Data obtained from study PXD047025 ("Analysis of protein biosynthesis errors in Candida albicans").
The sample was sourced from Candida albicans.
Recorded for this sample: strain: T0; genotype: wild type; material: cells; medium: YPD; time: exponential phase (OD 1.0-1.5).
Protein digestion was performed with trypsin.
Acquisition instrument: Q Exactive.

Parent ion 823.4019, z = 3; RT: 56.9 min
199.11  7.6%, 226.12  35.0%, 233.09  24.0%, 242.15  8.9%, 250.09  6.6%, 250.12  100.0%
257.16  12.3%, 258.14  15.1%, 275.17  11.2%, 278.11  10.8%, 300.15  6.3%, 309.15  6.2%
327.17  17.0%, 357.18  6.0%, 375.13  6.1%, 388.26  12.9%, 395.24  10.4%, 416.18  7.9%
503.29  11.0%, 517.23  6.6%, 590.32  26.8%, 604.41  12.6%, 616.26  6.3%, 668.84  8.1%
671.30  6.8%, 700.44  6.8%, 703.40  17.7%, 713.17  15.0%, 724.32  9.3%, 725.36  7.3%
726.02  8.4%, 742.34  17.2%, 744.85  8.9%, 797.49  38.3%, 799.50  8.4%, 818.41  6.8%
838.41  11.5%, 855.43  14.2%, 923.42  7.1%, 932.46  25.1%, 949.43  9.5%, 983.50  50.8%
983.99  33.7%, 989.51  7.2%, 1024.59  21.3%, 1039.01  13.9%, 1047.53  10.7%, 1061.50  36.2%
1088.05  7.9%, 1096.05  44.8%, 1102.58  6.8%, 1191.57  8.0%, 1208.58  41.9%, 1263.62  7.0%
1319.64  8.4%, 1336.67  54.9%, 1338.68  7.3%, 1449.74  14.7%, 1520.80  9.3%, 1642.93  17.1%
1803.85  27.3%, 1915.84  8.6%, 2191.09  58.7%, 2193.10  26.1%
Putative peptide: NYPQTTNEAIKFENDISDIQK [99%]
Calculated monoisotopic mass: 2467.1867 Da
Precursor error: -1.1 ppm
Share of listed intensity explained: 62%
Bonds covered: 15 of 20
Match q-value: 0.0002
Protein match: Altered inheritance of mitochondria protein 36, mitochondrial (AIM36, Q5ALN1)
Organism: Candida albicans
Measured neutral mass: 2467.184 Da
Annotated peaks:
226.12  int(PQ)
242.15  int(IQ)
250.12  a2
257.16  y2-H2O
258.14  y2-NH3
275.17  y2
278.11  b2
309.15  int(PQT-H2O)
327.17  int(PQT)
357.18  int(DIQ)
388.26  y3
416.18  int(TNEA)
503.29  y4
590.32  y5
668.84  y11²⁺
671.30  int(PQTTNE)
703.40  y6
818.41  y7
932.46  y8
983.50  y17²⁺
1039.01  y18-NH3²⁺
1047.53  y18²⁺
1061.50  y9
1096.05  y19²⁺
1191.57  y10-NH3
1208.58  y10
1319.64  y11-NH3
1336.67  y11
1449.74  y12
1520.80  y13
2191.09  y19